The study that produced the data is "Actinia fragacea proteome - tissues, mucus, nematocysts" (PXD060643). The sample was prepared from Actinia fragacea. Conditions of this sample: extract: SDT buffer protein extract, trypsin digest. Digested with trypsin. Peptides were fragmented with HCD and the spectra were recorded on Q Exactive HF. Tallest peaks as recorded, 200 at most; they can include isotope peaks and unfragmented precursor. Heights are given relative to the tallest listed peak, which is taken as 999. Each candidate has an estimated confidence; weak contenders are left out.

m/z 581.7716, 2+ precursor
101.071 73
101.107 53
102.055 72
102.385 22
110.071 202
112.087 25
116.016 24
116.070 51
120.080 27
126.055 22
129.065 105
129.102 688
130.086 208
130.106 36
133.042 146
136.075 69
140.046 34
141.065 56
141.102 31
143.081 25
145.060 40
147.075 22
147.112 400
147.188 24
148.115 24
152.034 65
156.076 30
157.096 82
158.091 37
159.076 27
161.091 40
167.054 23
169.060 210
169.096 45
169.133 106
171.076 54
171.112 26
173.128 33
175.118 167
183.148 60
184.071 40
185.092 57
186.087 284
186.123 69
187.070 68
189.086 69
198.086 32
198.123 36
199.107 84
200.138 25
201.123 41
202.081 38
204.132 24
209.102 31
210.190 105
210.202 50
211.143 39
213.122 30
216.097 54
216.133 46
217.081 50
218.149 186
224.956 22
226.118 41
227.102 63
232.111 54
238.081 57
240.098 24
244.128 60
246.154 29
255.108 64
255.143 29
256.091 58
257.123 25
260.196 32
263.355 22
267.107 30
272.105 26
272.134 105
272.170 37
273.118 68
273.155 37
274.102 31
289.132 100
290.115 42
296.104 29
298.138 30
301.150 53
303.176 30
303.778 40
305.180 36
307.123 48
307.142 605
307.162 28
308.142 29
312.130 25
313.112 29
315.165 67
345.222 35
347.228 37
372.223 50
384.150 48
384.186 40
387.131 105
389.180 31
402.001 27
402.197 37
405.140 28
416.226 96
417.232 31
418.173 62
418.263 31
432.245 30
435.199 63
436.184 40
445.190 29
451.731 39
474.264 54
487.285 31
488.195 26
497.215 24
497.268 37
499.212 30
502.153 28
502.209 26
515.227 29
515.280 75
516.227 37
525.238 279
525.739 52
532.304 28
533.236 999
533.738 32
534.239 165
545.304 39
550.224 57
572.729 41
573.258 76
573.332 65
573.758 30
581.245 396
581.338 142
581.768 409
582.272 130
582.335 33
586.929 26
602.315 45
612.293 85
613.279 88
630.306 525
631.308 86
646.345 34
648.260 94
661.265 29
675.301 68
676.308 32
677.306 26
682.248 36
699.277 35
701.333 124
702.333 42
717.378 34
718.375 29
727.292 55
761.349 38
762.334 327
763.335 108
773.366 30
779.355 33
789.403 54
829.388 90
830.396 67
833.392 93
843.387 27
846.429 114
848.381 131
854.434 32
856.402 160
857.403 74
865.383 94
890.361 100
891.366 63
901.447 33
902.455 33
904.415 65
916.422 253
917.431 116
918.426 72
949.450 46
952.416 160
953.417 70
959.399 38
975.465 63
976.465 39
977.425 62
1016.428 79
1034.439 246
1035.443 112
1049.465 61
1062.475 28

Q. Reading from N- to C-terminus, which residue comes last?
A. K = lysine.

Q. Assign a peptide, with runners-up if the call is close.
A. KGESIDPEC[Carbamidomethyl]K, probability 99%

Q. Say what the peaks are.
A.
| m/z | ion |
|---|---|
| 101.11 | a1 |
| 102.06 | imm(E) |
| 129.10 | y1-H2O |
| 130.09 | y1-NH3 |
| 130.11 | y1-H2O iso1 |
| 133.04 | imm(C(cam)) |
| 147.11 | y1 |
| 148.12 | y1 iso1 |
| 169.10 | b2-NH3 |
| 186.12 | b2 |
| 256.09 | int GES-H2O |
| 274.10 | int GES |
| 289.13 | y2-H2O |
| 290.12 | y2-NH3 |
| 298.14 | b3-NH3 |
| 307.14 | y2 |
| 315.17 | b3 |
| 384.19 | b4-H2O |
| 387.13 | int PEC[Carbamidomethyl] |
| 402.20 | b4 |
| 418.17 | y3-H2O |
| 436.18 | y3 |
| 445.19 | int ESID |
| 487.29 | a5 |
| 497.27 | b5-H2O |
| 515.23 | y4-H2O |
| 515.28 | b5 |
| 533.24 | y4 |
| 534.24 | y4 iso1 |
| 573.26 | p-NH3^2 |
| 573.76 | p-NH3^2 iso1 |
| 581.77 | p^2 |
| 582.27 | p^2 iso1 |
| 602.32 | a6 |
| 612.29 | b6-H2O |
| 613.28 | b6-NH3 |
| 630.31 | b6 |
| 631.31 | b6 iso1 |
| 648.26 | y5 |
| 761.35 | y6 |
| 848.38 | y7 |
| 856.40 | b8 |
| 857.40 | b8 iso1 |
| 977.43 | y8 |
| 1016.43 | b9 |
| 1034.44 | y9 |
| 1035.44 | y9 iso1 |

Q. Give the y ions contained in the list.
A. y1, y2, y3, y4, y5, y6, y7, y8 and y9.

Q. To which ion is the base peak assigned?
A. The ion y4 gives the peak at m/z 533.236; it corresponds to the last 4 residues (PECK), charge 1+.

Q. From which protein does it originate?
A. Uncharacterized protein LOC116303290 (LOC116303290, A0A6P8IQW9, Actinia tenebrosa), residues 115 to 124.